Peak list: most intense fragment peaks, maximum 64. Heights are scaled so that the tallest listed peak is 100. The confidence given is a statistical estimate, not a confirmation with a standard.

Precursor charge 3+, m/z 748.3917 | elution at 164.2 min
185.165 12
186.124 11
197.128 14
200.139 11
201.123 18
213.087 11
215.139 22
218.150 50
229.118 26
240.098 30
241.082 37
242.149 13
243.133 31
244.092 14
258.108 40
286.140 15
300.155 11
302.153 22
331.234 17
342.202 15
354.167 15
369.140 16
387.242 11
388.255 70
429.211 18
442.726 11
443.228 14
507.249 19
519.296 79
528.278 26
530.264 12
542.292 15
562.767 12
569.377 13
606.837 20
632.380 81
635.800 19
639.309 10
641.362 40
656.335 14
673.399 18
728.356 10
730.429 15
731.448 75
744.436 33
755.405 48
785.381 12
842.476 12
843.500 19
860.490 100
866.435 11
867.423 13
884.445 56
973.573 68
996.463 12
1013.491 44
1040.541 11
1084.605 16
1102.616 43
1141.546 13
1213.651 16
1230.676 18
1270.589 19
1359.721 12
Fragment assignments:
186.124,a3
200.139,y2-H2O
201.123,y2-NH3
215.139,int. EL-CO
218.150,y2
229.118,int. EV
240.098,int. EQ-H2O
242.149,int. GLA
243.133,int. EL
244.092,int. NE
258.108,int. EQ
300.155,int. GEL
302.153,int. LMG
331.234,y3
342.202,int. LEV
388.255,y4
442.726,b9++
507.249,b10++
519.296,y5
528.278,b6
562.767,b11-NH3++
606.837,y11-H2O++
632.380,y6
635.800,b12++
641.362,b7
731.448,y7
755.405,b8
842.476,y8-H2O
860.490,y8
866.435,b9-H2O
867.423,b9-NH3
884.445,b9
973.573,y9
996.463,b10-NH3
1013.491,b10
1084.605,y10-H2O
1102.616,y10
1141.546,b11
1213.651,y11-NH3
1230.676,y11
1270.589,b12
1359.721,y12
Candidate sequences:
* VGGKGELNEEQELEVLMGLAK, near certain, 99%
Formula: C96H163N25O34S
Explained intensity: 79%
Cleavages seen: 14 of 20
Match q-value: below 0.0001
Protein match: GatB/Yqey family protein (CT0607, Q8KES5)
Observed mass: 2242.153 Da
Stretches of unproven order: V1-E6, A20-K21

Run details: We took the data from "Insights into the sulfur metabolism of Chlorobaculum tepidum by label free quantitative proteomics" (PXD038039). The sample was prepared from Chlorobaculum tepidum TLS. Experimental condition: material: whole cell lysate; time: 20 hours post incubation. Digestion enzyme: trypsin. The experiment used HCD for fragmentation.